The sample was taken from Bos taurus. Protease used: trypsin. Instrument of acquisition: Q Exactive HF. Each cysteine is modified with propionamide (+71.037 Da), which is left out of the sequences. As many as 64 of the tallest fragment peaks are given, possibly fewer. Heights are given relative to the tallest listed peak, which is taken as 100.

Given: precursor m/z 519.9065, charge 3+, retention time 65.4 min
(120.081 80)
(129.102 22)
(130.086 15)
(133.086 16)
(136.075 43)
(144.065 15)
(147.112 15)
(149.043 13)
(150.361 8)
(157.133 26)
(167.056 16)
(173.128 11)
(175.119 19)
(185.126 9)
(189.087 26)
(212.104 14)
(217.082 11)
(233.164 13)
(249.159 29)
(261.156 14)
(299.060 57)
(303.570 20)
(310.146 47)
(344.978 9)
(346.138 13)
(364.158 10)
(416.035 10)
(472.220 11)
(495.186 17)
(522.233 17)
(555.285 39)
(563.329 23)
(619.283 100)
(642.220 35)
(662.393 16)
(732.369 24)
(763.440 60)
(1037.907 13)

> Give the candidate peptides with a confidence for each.
* DTFMM[Oxidation]IALPNM[Oxidation]NK [85%]
* DTFM[Oxidation]MIALPNM[Oxidation]NK [15%]

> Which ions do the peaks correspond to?
m/z 619.28: y5
m/z 120.08: imm F
m/z 310.15: y5++
m/z 555.29: y5-CH4SO
m/z 642.22: b5
m/z 189.09: a2
m/z 157.13: int(IA-CO)
m/z 732.37: y6
m/z 129.10: y1-H2O
m/z 522.23: y4
m/z 495.19: b4
m/z 130.09: y1-NH3
m/z 147.11: y1
m/z 212.10: int(PN)
m/z 261.16: y2
m/z 346.14: b3-H2O
m/z 217.08: b2
m/z 472.22: int(LPNM[Oxidation])
m/z 185.13: int(IA)